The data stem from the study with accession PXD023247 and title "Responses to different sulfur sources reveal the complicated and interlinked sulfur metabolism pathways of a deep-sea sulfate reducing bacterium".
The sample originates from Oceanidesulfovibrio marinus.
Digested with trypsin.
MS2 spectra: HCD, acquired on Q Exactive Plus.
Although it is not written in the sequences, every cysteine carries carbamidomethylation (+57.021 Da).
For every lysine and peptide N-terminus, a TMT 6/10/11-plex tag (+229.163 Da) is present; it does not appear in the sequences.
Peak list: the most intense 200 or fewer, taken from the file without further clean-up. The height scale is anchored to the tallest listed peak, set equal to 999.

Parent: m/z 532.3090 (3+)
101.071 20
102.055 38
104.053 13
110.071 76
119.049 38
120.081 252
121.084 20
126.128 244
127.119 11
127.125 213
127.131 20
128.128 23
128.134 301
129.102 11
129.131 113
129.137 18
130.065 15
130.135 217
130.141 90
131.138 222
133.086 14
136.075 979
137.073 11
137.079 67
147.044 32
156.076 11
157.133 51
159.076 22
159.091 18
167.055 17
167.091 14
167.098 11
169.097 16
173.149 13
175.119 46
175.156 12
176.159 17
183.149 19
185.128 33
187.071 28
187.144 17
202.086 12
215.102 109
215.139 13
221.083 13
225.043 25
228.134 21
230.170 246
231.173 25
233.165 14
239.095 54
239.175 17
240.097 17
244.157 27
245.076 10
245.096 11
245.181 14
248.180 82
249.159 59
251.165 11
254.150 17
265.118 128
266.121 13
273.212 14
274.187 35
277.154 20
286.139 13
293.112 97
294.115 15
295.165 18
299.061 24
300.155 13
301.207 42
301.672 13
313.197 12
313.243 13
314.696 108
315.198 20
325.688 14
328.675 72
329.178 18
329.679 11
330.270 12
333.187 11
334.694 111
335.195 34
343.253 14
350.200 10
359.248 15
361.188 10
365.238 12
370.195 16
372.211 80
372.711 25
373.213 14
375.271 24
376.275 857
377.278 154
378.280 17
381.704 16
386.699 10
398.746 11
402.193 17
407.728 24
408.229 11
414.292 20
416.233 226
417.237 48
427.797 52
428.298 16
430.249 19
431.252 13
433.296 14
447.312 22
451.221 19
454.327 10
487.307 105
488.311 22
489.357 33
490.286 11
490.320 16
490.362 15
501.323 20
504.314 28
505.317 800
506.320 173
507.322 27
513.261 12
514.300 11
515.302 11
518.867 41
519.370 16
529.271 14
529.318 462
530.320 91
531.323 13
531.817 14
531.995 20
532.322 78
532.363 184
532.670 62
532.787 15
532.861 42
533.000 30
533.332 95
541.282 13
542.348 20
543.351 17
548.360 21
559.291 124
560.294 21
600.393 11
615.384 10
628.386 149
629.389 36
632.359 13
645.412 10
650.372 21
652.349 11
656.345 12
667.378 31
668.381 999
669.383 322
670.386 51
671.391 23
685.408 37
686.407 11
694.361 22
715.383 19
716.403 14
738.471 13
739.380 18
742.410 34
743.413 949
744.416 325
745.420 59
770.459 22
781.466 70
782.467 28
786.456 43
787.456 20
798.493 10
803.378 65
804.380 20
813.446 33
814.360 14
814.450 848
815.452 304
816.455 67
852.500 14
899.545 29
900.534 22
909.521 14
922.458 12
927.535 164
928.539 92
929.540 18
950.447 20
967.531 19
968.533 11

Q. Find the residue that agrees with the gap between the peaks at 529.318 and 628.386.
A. The step is 99.068; valine (V) has residue mass 99.068 and matches it.

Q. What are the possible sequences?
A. ADIVDAIYEK
Assignment confidence: 99%
Competing matches: none

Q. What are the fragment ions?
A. y3 668.381 | imm Y 136.075 | b5 743.413 | y1 376.275 | b6 814.450 | y2 505.317 | b3 529.318 | b5 isotope 744.416 | y3 isotope 669.383 | b6 isotope 815.452 | reporter 128.134 | cleaved tag 230.170 | reporter 126.128 | b2 416.233 | reporter 131.138 | reporter 130.135 | reporter 127.125 | y2 isotope 506.320 | b7 927.535 | y1 isotope 377.278 | b4 628.386 | internal-YE-CO 265.118 | reporter 129.131 | y3++ 334.694 | internal-VD 215.102 | y2-H2O 487.307 | internal-YE 293.112 | b7 isotope 928.539 | b3 isotope 530.320 | reporter 130.141 | y4 781.466 | b6 2nd isotope 816.455 | imm Y isotope 137.079 | b5 2nd isotope 745.420 | internal-IY-CO 249.159 | internal-AI-CO 157.133 | y3 2nd isotope 670.386 | b2 isotope 417.237 | a6 786.456 | b1 301.207 | imm E 102.055 | b4 isotope 629.389 | y3++ isotope 335.195 | internal-AI 185.128 | internal-DA 187.071 | y4 isotope 782.467 | y2 2nd isotope 507.322 | y2-H2O++ 244.157 | cleaved tag isotope 231.173 | reporter 128.128 | y3 3rd isotope 671.391 | y2-H2O isotope 488.311 | internal-DA-CO 159.076 | y3-H2O 650.372 | reporter 127.131 | internal-IY 277.154 | a3 501.323 | a6 isotope 787.456 | y6 967.531 | b7 2nd isotope 929.540 | reporter 129.137 | y1 2nd isotope 378.280 | y1-NH3 359.248 | internal-YE isotope 294.115 | b7-H2O 909.521 | a1 273.212 | y3-H2O++ 325.688 | y5 852.500 | internal-DAI 300.155 | internal-VDA 286.139 | b3 2nd isotope 531.323 | internal-YE-CO isotope 266.121 | a4 600.393 | reporter 127.119 | y6 isotope 968.533

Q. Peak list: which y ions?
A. y1, y2, y3, y4, y5 and y6.

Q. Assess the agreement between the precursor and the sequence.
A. Expected m/z 532.3079; deviation +2.0 ppm.

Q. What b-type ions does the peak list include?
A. b1, b2, b3, b4, b5, b6 and b7.

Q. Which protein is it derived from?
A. Integration host factor subunit alpha (DQK91_03770, A0A6P1ZKF7), residues 9 to 18.